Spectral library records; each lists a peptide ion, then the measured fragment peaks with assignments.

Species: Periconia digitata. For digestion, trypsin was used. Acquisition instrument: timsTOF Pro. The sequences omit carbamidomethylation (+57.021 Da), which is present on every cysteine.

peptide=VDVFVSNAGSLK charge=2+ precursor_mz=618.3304
mz 247.137 intens 3
mz 301.189 intens 1
mz 314.167 intens 12 [b(3)]
mz 362.167 intens 4 [int DVF]
mz 398.213 intens 1
mz 404.250 intens 5 [y(4)]
mz 413.243 intens 2
mz 431.706 intens 1
mz 433.239 intens 6 [a(4)]
mz 443.224 intens 2 [b(4)-H2O]
mz 461.236 intens 13 [b(4)]
mz 475.281 intens 2 [y(5)]
mz 495.211 intens 2
mz 502.774 intens 1 [y(10)-NH3²⁺]
mz 503.251 intens 2
mz 519.269 intens 2
mz 531.254 intens 2
mz 533.307 intens 3
mz 542.289 intens 2 [b(5)-H2O]
mz 548.266 intens 1
mz 555.289 intens 1
mz 561.309 intens 3
mz 577.307 intens 3
mz 579.311 intens 1
mz 589.322 intens 16 [y(6)]
mz 594.291 intens 1
mz 601.333 intens 1
mz 609.232 intens 1
mz 609.826 intens 1 [prec-NH3²⁺]
mz 620.308 intens 1
mz 629.292 intens 1
mz 633.282 intens 1
mz 638.319 intens 3
mz 647.344 intens 2 [b(6)]
mz 650.418 intens 1
mz 654.342 intens 1
mz 659.341 intens 3 [y(7)-NH3]
mz 676.357 intens 100 [y(7)]
mz 693.431 intens 1
mz 733.348 intens 2
mz 739.345 intens 1
mz 747.420 intens 4
mz 757.415 intens 4 [y(8)-H2O]
mz 759.401 intens 2
mz 775.422 intens 96 [y(8)]
mz 831.452 intens 1
mz 846.492 intens 2
mz 876.421 intens 1
mz 904.486 intens 2 [y(9)-H2O]
mz 922.494 intens 89 [y(9)]
mz 933.479 intens 1
mz 959.566 intens 3
mz 996.492 intens 2
mz 1003.542 intens 5 [y(10)-H2O]
mz 1021.565 intens 28 [y(10)]
mz 1031.505 intens 4
mz 1118.575 intens 1 [y(11)-H2O]
mz 1119.586 intens 3 [y(11)-NH3]
mz 1121.571 intens 2
mz 1136.591 intens 15 [y(11)]
mz 1147.593 intens 3
mz 1235.652 intens 10 [prec]
Estimated confidence: 0.99

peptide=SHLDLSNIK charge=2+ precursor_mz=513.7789
mz 225.095 intens 4 [b(2)]
mz 237.144 intens 2
mz 269.137 intens 3
mz 317.123 intens 3
mz 333.157 intens 2
mz 360.218 intens 3
mz 374.237 intens 3 [y(3)]
mz 382.242 intens 3
mz 398.739 intens 3
mz 407.261 intens 2
mz 422.207 intens 4
mz 428.236 intens 5
mz 453.213 intens 7 [b(4)]
mz 461.272 intens 6 [y(4)]
mz 464.271 intens 5
mz 466.746 intens 3
mz 486.247 intens 3
mz 528.248 intens 3
mz 543.268 intens 4
mz 558.264 intens 5
mz 566.293 intens 16 [b(5)]
mz 568.315 intens 3
mz 574.347 intens 9 [y(5)]
mz 583.293 intens 5
mz 589.304 intens 3
mz 605.393 intens 2
mz 615.345 intens 2
mz 617.295 intens 3
mz 634.361 intens 4
mz 635.306 intens 4 [b(6)-H2O]
mz 643.405 intens 4
mz 653.317 intens 9 [b(6)]
mz 656.347 intens 5
mz 665.334 intens 5
mz 667.369 intens 11
mz 668.390 intens 3
mz 672.357 intens 6 [y(6)-NH3]
mz 676.434 intens 14
mz 680.340 intens 2
mz 682.403 intens 5
mz 686.320 intens 4
mz 689.378 intens 29 [y(6)]
mz 722.346 intens 2
mz 739.385 intens 3
mz 744.392 intens 3
mz 749.347 intens 9 [b(7)-H2O]
mz 764.407 intens 10
mz 766.401 intens 2
mz 767.365 intens 14 [b(7)]
mz 781.435 intens 4
mz 783.453 intens 3
mz 802.466 intens 76 [y(7)]
mz 813.494 intens 4
mz 829.460 intens 6
mz 846.451 intens 4
mz 852.465 intens 6
mz 853.290 intens 3
mz 880.450 intens 10 [b(8)]
mz 916.491 intens 2
mz 939.526 intens 32 [y(8)]
mz 1009.516 intens 15
mz 1026.544 intens 100
mz 1097.472 intens 4
mz 1139.544 intens 4
Estimated confidence: 0.99

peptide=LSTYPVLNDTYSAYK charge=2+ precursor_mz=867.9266
mz 284.158 intens 7 [b(3)-H2O]
mz 302.168 intens 3 [b(3)]
mz 344.108 intens 1
mz 381.206 intens 1 [y(3)]
mz 401.217 intens 2
mz 402.201 intens 5
mz 419.227 intens 3
mz 423.294 intens 1
mz 429.207 intens 2
mz 437.238 intens 8 [a(4)]
mz 447.220 intens 6 [b(4)-H2O]
mz 459.183 intens 1
mz 461.232 intens 2 [int TYPV]
mz 465.232 intens 11 [b(4)]
mz 468.237 intens 1 [y(4)]
mz 533.281 intens 1
mz 562.285 intens 2 [b(5)]
mz 625.330 intens 3
mz 627.308 intens 1 [y(11)-NH3²⁺]
mz 627.952 intens 1
mz 635.309 intens 1
mz 636.319 intens 4
mz 661.350 intens 5 [b(6)]
mz 732.350 intens 4 [y(6)]
mz 747.436 intens 1
mz 756.426 intens 2 [b(7)-H2O]
mz 758.874 intens 4 [y(13)-H2O²⁺]
mz 760.373 intens 1
mz 767.877 intens 2 [y(13)²⁺]
mz 774.428 intens 6 [b(7)]
mz 787.367 intens 1
mz 815.316 intens 1
mz 839.424 intens 4
mz 847.374 intens 3 [y(7)]
mz 858.931 intens 1 [prec-H2O²⁺]
mz 870.250 intens 1
mz 871.447 intens 1 [b(8)-NH3]
mz 888.472 intens 2 [b(8)]
mz 892.431 intens 1
mz 961.424 intens 11 [y(8)]
mz 963.416 intens 1
mz 1074.508 intens 12 [y(9)]
mz 1107.504 intens 1
mz 1109.537 intens 2
mz 1173.578 intens 5 [y(10)]
mz 1198.656 intens 1
mz 1270.624 intens 100 [y(11)]
mz 1272.631 intens 1
mz 1433.676 intens 39 [y(12)]
mz 1435.692 intens 1
mz 1535.757 intens 2
mz 1621.760 intens 5 [y(14)]
mz 1673.831 intens 2
mz 1698.808 intens 5
mz 1715.851 intens 4
mz 1734.845 intens 42 [prec]
Estimated confidence: 0.99